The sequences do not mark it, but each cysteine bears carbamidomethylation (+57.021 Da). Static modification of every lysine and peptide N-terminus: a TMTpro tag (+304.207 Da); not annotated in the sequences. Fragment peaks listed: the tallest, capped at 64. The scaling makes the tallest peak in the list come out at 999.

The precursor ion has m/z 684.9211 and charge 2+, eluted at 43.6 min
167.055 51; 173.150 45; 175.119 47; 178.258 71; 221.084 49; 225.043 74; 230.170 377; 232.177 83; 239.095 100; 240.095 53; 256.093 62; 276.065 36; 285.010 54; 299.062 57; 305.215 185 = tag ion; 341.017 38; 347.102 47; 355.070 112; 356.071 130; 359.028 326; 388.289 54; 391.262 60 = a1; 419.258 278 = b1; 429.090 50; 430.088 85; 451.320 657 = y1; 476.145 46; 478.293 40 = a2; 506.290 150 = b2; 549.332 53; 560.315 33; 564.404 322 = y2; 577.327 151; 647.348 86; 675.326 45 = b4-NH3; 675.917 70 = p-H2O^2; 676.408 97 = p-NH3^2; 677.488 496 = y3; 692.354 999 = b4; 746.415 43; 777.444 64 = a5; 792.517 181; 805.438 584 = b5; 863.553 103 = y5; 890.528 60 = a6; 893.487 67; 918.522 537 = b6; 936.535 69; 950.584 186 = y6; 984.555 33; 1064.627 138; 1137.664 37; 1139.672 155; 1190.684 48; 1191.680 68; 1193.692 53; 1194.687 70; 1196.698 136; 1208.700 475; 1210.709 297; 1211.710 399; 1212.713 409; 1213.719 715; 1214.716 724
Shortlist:
- NSEGLLK (high)
Molecular formula: C48[13C]14H107N11[15N]4O18 | Precursor error: +0.5 ppm | Bond coverage: 5 of 6 | Protein: Beclin 1-associated autophagy-related key regulator (Atg14, Q8CDJ3) | Organism: Mus musculus

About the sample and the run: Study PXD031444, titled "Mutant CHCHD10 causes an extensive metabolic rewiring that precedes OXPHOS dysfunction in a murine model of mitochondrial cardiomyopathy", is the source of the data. In terms of species, the sample is from Mus musculus. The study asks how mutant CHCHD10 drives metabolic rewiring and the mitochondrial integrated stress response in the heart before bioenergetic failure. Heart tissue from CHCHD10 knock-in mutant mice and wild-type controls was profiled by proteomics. Sample conditions: material: heart. Digested with trypsin. Instrument used: Orbitrap Fusion Lumos. Fragmentation used: HCD.